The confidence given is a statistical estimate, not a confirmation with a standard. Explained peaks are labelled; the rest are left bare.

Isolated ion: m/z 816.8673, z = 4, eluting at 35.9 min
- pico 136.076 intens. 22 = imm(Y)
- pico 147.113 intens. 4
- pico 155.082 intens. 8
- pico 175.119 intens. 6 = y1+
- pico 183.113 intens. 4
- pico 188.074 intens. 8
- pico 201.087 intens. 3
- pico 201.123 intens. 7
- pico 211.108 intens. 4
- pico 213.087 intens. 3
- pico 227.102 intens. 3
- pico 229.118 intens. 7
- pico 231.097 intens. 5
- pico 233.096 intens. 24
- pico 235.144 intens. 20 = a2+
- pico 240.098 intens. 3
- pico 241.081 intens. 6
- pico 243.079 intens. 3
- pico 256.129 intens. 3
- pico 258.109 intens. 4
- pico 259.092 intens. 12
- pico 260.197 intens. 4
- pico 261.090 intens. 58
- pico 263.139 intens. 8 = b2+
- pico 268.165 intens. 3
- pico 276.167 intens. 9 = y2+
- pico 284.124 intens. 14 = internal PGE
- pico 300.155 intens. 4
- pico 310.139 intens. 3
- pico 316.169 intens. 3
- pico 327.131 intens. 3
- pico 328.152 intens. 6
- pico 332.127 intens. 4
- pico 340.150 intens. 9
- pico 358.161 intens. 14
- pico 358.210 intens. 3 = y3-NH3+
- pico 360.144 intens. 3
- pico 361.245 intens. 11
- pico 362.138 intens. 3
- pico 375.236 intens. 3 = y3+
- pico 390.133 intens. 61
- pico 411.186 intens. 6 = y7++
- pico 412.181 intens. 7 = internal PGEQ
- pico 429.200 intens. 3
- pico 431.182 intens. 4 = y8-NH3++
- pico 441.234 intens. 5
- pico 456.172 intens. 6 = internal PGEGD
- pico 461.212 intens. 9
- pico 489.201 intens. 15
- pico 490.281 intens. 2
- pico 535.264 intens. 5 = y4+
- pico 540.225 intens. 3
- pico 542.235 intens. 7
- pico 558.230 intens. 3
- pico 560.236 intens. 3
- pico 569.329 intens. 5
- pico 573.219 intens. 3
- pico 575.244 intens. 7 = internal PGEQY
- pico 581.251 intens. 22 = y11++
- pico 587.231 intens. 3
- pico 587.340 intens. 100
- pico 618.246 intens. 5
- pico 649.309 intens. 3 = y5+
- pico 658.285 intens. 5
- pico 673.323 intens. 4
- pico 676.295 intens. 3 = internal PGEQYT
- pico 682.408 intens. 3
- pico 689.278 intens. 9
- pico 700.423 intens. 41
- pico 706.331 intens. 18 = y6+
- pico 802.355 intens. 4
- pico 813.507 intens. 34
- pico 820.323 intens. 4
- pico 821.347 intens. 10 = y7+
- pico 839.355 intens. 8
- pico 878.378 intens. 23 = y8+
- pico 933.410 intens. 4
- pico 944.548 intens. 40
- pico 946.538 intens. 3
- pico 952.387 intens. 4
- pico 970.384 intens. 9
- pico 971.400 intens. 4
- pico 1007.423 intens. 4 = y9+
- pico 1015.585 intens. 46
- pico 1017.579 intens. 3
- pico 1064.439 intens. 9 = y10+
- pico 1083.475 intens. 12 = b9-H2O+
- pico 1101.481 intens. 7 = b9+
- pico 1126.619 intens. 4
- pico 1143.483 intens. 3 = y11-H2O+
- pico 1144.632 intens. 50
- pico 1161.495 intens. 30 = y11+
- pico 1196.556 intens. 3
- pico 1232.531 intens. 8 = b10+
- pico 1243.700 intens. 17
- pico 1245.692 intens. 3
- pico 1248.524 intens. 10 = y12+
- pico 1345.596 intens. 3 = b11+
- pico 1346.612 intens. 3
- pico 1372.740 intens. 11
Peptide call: VYPGEQYTYMLLATEEQSPGEGDGNC(cam)VTR
Estimated probability: 0.99
Mods: carbamidomethylation on C26
Elemental formula: C139H210N36O51S2
From protein: Ceruloplasmin (CP, P00450)
Neutral mass: 3263.440 Da
Residues whose order the peaks leave open: V1-Y2, P3-Y9, L12-Q17
Likely interfering peptide: MEEVEAMLLPETLK, charge 2, m/z 816.92; its peaks: y1+ at 147.113; y2+ at 260.197; b2+ at 261.090; y3+ at 361.245; b3+ at 390.133; b4+ at 489.201; y5+ at 587.340; b5+ at 618.246; b6+ at 689.278; y6+ at 700.423; y7+ at 813.507; b7+ at 820.323; b8+ at 933.410; y8+ at 944.548; y9+ at 1015.585; y10+ at 1144.632; y11+ at 1243.700; y12+ at 1372.740

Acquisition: The sample was sourced from Homo sapiens. Serum diluted in 8 M urea, reduced (DTT), alkylated (IAA), trypsin digested, SepPak desalted; 500 ng on EASY-nLC 1200 with 40 cm C18 column, Q Exactive HF, data-dependent top-15 HCD. Conditions of this sample: material: serum; clinical group: HLA-conferred type 1 diabetes risk; time: time of delivery. The protease here was trypsin. MS2 spectra: HCD, acquired on Q Exactive HF.